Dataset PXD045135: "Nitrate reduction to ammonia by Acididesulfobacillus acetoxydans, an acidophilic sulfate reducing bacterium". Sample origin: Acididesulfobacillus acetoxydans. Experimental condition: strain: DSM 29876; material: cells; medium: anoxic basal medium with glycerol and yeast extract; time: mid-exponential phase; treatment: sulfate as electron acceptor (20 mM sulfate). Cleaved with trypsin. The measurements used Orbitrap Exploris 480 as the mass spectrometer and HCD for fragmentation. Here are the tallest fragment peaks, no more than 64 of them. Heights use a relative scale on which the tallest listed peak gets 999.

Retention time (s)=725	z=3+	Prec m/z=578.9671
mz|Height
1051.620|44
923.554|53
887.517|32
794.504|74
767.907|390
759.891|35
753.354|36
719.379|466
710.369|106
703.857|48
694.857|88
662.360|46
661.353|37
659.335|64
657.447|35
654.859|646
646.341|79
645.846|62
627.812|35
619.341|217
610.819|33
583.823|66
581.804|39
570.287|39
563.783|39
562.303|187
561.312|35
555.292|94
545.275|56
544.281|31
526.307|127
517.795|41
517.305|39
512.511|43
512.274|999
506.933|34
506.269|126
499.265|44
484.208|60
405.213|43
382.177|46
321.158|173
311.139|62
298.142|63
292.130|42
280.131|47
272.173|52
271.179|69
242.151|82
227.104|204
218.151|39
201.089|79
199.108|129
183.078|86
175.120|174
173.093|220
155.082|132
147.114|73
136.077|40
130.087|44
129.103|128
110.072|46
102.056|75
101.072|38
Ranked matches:
  EAPEAADQEHLRGLAK (99%)
Monoisotopic mass: 1733.8697 Da | Error: +5.6 ppm | Share of listed intensity explained: 69% | Bond coverage: 11 of 15 | From protein: Anti-sigma-28 factor, FlgM (DEACI_2047, A0A8S0X1K0) | Protein positions: 52-67 | Order taken from the database: E1-A2, L11-L14
Labelled peaks:
y_1 +K: 147.11
y_2 +A: 218.15
y_6: 657.45
y_7 +H: 794.50
y_8 +E: 923.55
y_9^2 +Q: 526.31
y_10^2 +D: 583.82
y_11^2 +A: 619.34
y_12^2 +A: 654.86
y_13^2 +E: 719.38
y_14^2 +P: 767.91
y_14^3: 512.27
b_2 +EA: 201.09
b_3 +P: 298.14
y_1-H2O: 129.10
y_1-NH3: 130.09
y_9-H2O^2: 517.31
y_9-NH3^2: 517.80
y_12-NH3^2: 646.34
y_13-H2O^2: 710.37
b_2-H2O: 183.08
b_3-H2O: 280.13
a_1: 102.06
a_2: 173.09
int PE-CO: 199.11
int PE: 227.10
int GLA: 242.15
int PEAAD: 484.21
imm. Q: 101.07
imm. H: 110.07